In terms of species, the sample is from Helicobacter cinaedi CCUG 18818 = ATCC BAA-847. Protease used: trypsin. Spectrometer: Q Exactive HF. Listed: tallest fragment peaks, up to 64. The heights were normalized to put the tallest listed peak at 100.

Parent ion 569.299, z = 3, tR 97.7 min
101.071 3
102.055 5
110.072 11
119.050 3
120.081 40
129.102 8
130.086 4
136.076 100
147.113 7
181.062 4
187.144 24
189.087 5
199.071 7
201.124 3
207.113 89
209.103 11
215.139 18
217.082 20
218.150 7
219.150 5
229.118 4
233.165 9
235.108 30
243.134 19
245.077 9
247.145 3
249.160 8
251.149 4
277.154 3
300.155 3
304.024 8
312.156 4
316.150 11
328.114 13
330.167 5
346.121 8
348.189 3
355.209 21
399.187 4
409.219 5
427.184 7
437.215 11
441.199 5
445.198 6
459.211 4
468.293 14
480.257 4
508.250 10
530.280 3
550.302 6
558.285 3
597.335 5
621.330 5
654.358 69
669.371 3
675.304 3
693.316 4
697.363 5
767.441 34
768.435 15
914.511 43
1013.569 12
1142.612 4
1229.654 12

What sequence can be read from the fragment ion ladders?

The neutral mass is 1704.875 Da for the 3+ precursor at m/z 569.299.

Take water plus a proton (19.018) as the start and read the y series from the C-terminus:
y1 147.113: +128.095 = K
y2 218.150: +71.037 = A
y3 355.209: +137.059 = H
y4 468.293: +113.084 = L/I
y5 597.335: +129.042 = E
y6 654.358: +57.023 = G
y7 767.441: +113.083 = L/I
y8 914.511: +147.070 = F
y9 1013.569: +99.058 = V
y10 1142.612: +129.043 = E
y11 1229.654: +87.042 = S
Final y -> MH+: 476.23 = an unassigned stretch

The b ladder begins at 1.007 (a proton) and is read from the N-terminus:
b2 235.108: +234.101 = maybe A + Y, or F + S, or H + P; order not shown
b3 348.189: +113.081 = L/I
b(n) 693.316: +345.127 = an unassigned stretch

Given the precursor mass, the b ion at 348.189 and the y ion at 1229.654 break bonds that are 129.05 apart: E

What the steps support is [234.101]LESEVFLGELHAK; they leave the rest open. L stands for leucine or isoleucine, which have the same mass.

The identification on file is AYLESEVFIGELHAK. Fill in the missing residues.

The gap of 234.101 is AY, calculated 234.100.
The peptide's calculated mass is 1704.872 Da.

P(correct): 99%
Ion assignments:
147.113 → y1
218.150 → y2
355.209 → y3
468.293 → y4
597.335 → y5
654.358 → y6
767.441 → y7
914.511 → y8
1013.569 → y9
1142.612 → y10
1229.654 → y11
235.108 → b2
348.189 → b3
693.316 → b6
129.102 → y1-H2O
130.086 → y1-NH3
201.124 → y2-NH3
675.304 → b6-H2O
207.113 → a2
189.087 → internal-ES-CO
199.071 → internal-ES-H2O
209.103 → internal-HA
215.139 → internal-LE-CO
217.082 → internal-ES
219.150 → internal-VF-CO
229.118 → internal-EV
243.134 → internal-LE
247.145 → internal-VF
249.160 → internal-YL-CO
251.149 → internal-LH
277.154 → internal-YL
300.155 → internal-IGE
312.156 → internal-LES-H2O
316.150 → internal-SEV
328.114 → internal-ESE-H2O
330.167 → internal-LES
346.121 → internal-ESE
437.215 → internal-GELH
459.211 → internal-LESE
102.055 → immonium E
110.072 → immonium H
120.081 → immonium F
136.076 → immonium Y